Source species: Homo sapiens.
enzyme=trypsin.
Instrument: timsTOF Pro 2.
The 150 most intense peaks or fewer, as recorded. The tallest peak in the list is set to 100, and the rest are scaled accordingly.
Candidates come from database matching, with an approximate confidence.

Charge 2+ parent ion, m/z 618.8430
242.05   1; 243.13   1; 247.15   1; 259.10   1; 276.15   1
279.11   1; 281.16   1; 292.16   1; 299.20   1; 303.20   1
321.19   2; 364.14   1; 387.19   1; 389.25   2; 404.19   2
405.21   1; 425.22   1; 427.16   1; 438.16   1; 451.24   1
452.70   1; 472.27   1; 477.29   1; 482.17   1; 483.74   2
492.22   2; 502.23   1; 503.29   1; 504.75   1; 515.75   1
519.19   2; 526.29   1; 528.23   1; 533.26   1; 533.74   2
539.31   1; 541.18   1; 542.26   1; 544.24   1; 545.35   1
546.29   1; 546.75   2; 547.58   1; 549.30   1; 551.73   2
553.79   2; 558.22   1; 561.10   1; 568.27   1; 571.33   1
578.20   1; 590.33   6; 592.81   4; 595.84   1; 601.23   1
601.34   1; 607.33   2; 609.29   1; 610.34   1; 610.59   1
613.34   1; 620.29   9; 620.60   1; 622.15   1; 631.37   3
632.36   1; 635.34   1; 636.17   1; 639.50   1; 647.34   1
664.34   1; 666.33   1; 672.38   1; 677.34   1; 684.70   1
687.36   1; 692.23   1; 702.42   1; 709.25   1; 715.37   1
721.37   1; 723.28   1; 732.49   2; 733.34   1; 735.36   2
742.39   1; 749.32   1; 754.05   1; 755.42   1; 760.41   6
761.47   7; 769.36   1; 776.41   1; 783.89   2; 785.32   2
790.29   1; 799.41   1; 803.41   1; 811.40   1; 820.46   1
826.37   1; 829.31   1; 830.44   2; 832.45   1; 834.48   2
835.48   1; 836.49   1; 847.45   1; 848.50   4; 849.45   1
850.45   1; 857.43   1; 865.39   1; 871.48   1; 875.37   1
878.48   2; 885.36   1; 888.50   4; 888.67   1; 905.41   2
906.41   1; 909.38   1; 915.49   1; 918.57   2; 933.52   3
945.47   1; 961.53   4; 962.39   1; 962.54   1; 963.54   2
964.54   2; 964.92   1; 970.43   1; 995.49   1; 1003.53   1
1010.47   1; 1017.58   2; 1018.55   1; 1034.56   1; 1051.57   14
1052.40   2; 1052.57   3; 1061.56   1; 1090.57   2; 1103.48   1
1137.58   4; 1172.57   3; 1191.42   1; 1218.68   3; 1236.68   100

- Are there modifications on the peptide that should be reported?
  Modifications to report: none.

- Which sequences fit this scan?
  GKYKEELIEK [very strong, 99%]

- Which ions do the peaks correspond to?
  p: 1236.68
y8: 1051.57
y9++: 590.33
y6: 760.41
y7: 888.50
b8: 961.53
y5: 631.37
y8 M+1: 1052.57
b9: 1090.57
b6: 735.36
a3: 321.19
b7-H2O: 830.44
y6-H2O: 742.39
b8-H2O++: 472.27
y5-H2O: 613.34
y8++: 526.29
b4: 477.29
y2: 276.15
y7-NH3: 871.48

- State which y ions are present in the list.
  y2, y5, y6, y7, y8 and y9.